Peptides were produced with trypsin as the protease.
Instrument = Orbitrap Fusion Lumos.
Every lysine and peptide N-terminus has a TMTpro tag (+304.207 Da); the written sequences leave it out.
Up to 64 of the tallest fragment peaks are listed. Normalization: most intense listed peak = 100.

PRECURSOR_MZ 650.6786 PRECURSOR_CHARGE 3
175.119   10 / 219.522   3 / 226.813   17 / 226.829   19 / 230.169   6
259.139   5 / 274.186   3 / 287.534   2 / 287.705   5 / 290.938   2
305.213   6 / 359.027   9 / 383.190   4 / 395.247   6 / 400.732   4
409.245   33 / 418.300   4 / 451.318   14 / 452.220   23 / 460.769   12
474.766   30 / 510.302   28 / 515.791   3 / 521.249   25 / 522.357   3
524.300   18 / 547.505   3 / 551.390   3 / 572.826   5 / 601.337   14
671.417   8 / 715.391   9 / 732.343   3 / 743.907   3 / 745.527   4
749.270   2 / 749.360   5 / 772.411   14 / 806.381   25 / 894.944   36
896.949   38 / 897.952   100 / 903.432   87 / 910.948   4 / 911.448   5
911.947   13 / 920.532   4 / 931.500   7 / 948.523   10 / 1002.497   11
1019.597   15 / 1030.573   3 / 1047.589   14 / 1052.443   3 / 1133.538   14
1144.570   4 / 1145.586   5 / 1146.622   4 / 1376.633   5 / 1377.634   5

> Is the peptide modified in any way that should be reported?
No modifications to list.

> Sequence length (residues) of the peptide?
A total of 15 residues.

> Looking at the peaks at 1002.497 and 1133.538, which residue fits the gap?
The spacing comes out at 131.041. That corresponds to methionine (M), residue mass 131.040.

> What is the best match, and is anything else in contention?
IRNEMVPGVEGGMTR [very high, 99%]

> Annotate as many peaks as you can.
{"175.12": "y1", "259.14": "y2-NH3", "287.71": "b2++", "305.21": "whole tag", "383.19": "int. PGVE", "400.73": "b4-NH3++", "409.25": "b4++", "418.30": "b1", "452.22": "y9++", "474.77": "b5++", "515.79": "b6-NH3++", "521.25": "y5", "524.30": "b6++", "572.83": "b7++", "601.34": "b8++", "671.42": "b3-NH3", "715.39": "b10++", "743.91": "b11++", "749.36": "y7", "772.41": "b12++", "806.38": "y8", "903.43": "y9", "920.53": "a5", "931.50": "b5-NH3", "948.52": "b5", "1002.50": "y10", "1019.60": "a6", "1030.57": "b6-NH3", "1047.59": "b6", "1133.54": "y11", "1376.63": "y13", "1377.63": "y13 13C"}